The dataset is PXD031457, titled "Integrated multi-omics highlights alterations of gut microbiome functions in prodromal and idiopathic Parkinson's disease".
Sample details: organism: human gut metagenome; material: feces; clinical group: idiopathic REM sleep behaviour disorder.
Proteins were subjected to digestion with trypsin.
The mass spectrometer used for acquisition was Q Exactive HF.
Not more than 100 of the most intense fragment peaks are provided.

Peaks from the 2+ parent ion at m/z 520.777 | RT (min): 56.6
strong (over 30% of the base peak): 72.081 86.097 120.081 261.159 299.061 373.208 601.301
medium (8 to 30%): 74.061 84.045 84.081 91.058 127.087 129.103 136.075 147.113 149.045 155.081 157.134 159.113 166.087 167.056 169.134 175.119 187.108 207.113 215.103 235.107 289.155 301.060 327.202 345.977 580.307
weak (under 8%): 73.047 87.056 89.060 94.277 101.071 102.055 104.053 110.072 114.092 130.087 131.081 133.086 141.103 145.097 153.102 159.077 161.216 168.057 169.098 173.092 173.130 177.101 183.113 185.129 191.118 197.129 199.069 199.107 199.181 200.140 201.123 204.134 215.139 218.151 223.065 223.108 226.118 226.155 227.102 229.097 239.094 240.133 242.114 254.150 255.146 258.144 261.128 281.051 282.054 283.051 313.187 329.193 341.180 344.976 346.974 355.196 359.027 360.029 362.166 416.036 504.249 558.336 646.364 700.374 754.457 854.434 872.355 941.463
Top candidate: VSGPVPMPT(fo)K
Estimated probability: 0.90
Competing matches: n/a
Mods: formylation on T9 | Calculated monoisotopic mass: 1039.5372 Da | Matched intensity: 31% | Backbone bonds with an ion: 7 of 9 | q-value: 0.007 | Precursor neutral mass: 1039.539 Da
Annotation:
mz,ion
72.081,Imm-V
84.081,Imm-K-NH3
104.053,Imm-M
129.103,y1-H2O
130.087,y1-NH3
147.113,y1
159.113,a2
169.098,b2-H2O
187.108,b2
226.118,b3-H2O
242.114,internal SGP
254.150,internal GPV
258.144,y2-H2O
313.187,a4
341.180,b4
355.196,y3-H2O
373.208,y3
504.249,y4
601.301,y5
700.374,y6
854.434,y8
941.463,y9